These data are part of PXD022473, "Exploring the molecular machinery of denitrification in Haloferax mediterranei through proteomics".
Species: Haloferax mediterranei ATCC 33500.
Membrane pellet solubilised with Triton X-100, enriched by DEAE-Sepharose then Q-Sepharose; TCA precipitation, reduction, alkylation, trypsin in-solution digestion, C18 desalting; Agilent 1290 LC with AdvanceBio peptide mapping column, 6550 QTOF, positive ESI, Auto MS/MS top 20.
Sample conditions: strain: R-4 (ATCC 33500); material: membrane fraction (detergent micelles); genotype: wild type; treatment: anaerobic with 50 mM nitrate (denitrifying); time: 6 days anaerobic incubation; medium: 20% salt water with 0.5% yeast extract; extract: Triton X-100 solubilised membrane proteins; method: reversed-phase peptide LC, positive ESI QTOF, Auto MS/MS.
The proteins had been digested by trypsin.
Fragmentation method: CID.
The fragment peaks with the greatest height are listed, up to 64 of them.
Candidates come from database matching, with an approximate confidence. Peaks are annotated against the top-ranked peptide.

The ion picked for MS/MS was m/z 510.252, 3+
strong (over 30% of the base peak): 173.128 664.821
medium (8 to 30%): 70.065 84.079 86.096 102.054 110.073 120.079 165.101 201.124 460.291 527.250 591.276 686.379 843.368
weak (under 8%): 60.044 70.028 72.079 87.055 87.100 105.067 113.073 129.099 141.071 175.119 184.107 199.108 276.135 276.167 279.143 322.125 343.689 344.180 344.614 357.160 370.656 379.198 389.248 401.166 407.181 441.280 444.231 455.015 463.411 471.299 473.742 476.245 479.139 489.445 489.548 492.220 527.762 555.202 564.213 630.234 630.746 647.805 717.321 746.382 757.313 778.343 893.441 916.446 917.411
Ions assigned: {"175.119": "y1", "276.167": "y2", "389.248": "y3", "460.291": "y4", "686.379": "y6", "343.689": "y6^2", "916.446": "y8", "527.250": "y9^2", "591.276": "y10^2", "664.821": "y11^2", "201.124": "b2", "476.245": "b4", "843.368": "b7", "60.044": "a1", "173.128": "a2", "276.135": "internal-FQ", "70.065": "immonium P", "86.096": "immonium L/I", "102.054": "immonium E", "110.073": "immonium H", "120.079": "immonium F"}
Proposed peptides:
#1 SIFQHDDPEAITR: 0.99
Modifications: none | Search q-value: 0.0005 | From protein: 2-amino-3,7-dideoxy-D-threo-hept-6-ulosonate synthase (fbaB, I3R2L2) | Observed mass: 1527.734 Da | Residues the ladder does not order: S1-I2, P8-E9